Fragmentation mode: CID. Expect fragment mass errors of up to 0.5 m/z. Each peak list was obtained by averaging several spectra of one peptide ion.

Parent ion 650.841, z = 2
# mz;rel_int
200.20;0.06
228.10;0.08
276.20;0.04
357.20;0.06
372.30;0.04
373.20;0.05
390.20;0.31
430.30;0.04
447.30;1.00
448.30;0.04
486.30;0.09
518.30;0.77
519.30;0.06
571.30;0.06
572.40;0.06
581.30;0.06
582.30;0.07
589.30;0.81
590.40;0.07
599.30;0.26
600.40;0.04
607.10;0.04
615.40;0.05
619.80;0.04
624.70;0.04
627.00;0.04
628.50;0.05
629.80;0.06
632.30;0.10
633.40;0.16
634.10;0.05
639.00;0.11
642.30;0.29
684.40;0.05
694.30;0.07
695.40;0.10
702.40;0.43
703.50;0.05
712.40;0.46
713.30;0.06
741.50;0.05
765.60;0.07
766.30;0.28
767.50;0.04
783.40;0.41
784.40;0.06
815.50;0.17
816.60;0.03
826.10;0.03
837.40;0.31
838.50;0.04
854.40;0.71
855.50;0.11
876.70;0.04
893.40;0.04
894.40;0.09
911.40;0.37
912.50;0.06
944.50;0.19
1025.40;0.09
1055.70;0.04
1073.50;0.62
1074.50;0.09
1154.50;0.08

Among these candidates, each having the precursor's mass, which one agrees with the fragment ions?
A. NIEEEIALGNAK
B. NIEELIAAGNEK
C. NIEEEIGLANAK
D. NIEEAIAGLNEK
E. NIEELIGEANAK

B (NIEELIAAGNEK).

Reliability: 0.99
Peak identities: a2 at 200.20 | b2 at 228.10 | y2 at 276.20 | b3 at 357.20 | y3-NH3 at 373.20 | y3 at 390.20 | y4 at 447.30 | y4 M+1 at 448.30 | b4 at 486.30 | y5 at 518.30 | y5 M+1 at 519.30 | b5-H2O at 581.30 | b5-NH3 at 582.30 | y6 at 589.30 | y6 M+1 at 590.40 | b5 at 599.30 | b5 M+1 at 600.40 | b6-H2O at 694.30 | b6-NH3 at 695.40 | y7 at 702.40 | y7 M+1 at 703.50 | b6 at 712.40 | b6 M+1 at 713.30 | b7-NH3 at 766.30 | b7 at 783.40 | b7 M+1 at 784.40 | y8 at 815.50 | y8 M+1 at 816.60 | b8-NH3 at 837.40 | b8-NH3 M+1 at 838.50 | b8 at 854.40 | b8 M+1 at 855.50 | b9-H2O at 893.40 | b9-NH3 at 894.40 | b9 at 911.40 | b9 M+1 at 912.50 | y9 at 944.50 | b10 at 1025.40 | y10 at 1073.50 | y10 M+1 at 1074.50 | b11 at 1154.50